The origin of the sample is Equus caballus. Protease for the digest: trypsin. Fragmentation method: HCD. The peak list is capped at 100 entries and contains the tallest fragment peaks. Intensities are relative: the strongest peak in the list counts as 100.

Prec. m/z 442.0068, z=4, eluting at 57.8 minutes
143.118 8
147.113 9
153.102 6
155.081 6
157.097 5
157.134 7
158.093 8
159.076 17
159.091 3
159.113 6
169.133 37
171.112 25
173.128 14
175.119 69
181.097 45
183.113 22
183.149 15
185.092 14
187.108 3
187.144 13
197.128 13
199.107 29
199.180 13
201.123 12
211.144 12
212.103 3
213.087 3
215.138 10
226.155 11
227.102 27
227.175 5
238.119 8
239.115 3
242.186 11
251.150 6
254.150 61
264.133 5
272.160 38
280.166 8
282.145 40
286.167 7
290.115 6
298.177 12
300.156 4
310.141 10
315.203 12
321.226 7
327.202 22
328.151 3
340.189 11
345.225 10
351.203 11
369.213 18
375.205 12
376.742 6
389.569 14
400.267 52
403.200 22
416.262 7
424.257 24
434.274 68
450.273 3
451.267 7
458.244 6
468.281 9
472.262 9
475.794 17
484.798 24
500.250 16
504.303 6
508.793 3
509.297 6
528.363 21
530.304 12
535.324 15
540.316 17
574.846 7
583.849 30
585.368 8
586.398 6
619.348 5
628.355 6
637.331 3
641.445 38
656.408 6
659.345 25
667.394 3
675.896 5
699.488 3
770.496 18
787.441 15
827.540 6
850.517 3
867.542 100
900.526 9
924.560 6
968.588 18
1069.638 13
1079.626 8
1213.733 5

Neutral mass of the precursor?
Taking the proton mass 1.00728 off the m/z and then multiplying by 4 gives 1763.998 Da.

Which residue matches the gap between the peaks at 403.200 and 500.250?
Taking the difference yields 97.050, in agreement with proline (P), residue mass 97.053.

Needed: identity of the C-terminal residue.
Arginine (R)

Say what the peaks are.
158.093 y1-NH3, 169.133 int. PV-CO, 171.112 int. PT-CO, 173.128 a2, 175.119 y1, 181.097 int. PT-H2O, 183.113 b2-H2O, 197.128 int. PV, 199.107 int. PT, 201.123 b2, 226.155 int. KP, 227.102 int. PE, 242.186 int. LK, 254.150 b3-H2O, 272.160 b3, 280.166 int. VPT-H2O, 282.145 int. PTT-H2O, 290.115 int. SAM, 298.177 int. VPT, 300.156 int. PTT, 310.141 int. TPE-H2O, 321.226 y5++, 328.151 int. TPE, 340.189 int. PEL, 375.205 a4, 376.742 y6-H2O++, 389.569 y10+++, 400.267 y3, 403.200 b4, 434.274 y7++, 468.281 int. PELK, 472.262 a5, 475.794 y8-H2O++, 484.798 y8++, 500.250 b5, 528.363 y4, 535.324 y9++, 574.846 y10-H2O++, 583.849 y10++, 641.445 y5, 770.496 y6, 787.441 b15-NH3++, 850.517 y7-NH3, 867.542 y7, 968.588 y8, 1069.638 y9

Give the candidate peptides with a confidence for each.
LSAMPVPTTPELKPKR
Confidence in the match: secure, 99%
Runners-up: n/a
Likely co-fragmented peptide: ASAALHTLVLKENQLR (4+), giving 159.076 b2, 416.262 y3, 530.304 y4, 659.345 y5, 900.526 y7, 1213.733 y10